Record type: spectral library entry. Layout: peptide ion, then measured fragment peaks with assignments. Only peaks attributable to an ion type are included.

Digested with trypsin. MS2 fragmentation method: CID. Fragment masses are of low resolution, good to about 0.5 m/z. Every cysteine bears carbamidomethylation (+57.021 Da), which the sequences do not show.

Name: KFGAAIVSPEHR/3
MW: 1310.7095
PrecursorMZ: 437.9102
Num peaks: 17
175.1 83 y1
269.8 515 y4^2
313.1 376 y5^2
362.8 120 y6^2
387.7 182 b8^2
432.1 801 p-18^3
475.3 82 b5
538.2 630 y4
539.2 252 y4 iso1
588.3 380 b6
589.2 182 b6 iso1
592.6 999 y11^2
625.3 399 y5
626.2 105 y5 iso1
687.3 204 b7
724.2 70 y6
774.4 92 b8
Confidence in the match: 0.99

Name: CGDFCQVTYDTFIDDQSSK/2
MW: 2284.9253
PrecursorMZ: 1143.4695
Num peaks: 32
449.1 110 y4
564.1 183 y5
640.0 94 b5
679.1 452 y6
680.1 117 y6 iso1
768.1 111 b6
792.2 314 y7
793.3 149 y7 iso1
849.2 155 b7-18
850.2 244 b7-17
867.1 432 b7
868.1 153 b7 iso1
939.3 285 y8
940.3 125 y8 iso1
950.2 120 b8-18
968.3 187 b8 or y16-18^2
1040.3 373 y9
1041.3 174 y9 iso1
1155.3 448 y10
1156.4 414 y10 iso1
1246.4 244 b10
1318.4 493 y11
1319.5 252 y11 iso1
1347.2 106 b11
1401.4 96 y12-18
1419.4 999 y12
1420.4 636 y12 iso1
1518.5 263 y13
1519.6 129 y13 iso1
1607.5 168 b13
1608.4 135 b13 iso1
1806.5 85 y15
Confidence in the match: 0.99

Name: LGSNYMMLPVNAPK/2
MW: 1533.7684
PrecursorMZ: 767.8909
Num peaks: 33
244.1 43 y2
315.1 25 y3
354.1 26 b4-18
429.2 80 y4
507.1 50 a5
517.2 117 b5-18
518.2 126 b5-17
519.1 27 b5-17 iso1
535.2 118 b5
536.2 16 b5 iso1
625.2 999 y6
626.3 435 y6 iso1
649.1 167 b6-17
666.1 147 b6
738.3 384 y7
739.3 174 y7 iso1
779.2 45 b7-18
780.2 119 b7-17
781.1 74 b7-17 iso1
797.1 85 b7
869.3 356 y8
882.3 32 a8
892.3 102 b8-18
893.3 206 b8-17
894.3 52 b8-17 iso1
910.3 173 b8
1000.4 363 y9
1106.4 22 b10
1163.5 71 y10
1164.4 46 y10 iso1
1220.3 37 b11
1291.4 67 b12
1292.3 31 b12 iso1
Confidence in the match: 0.99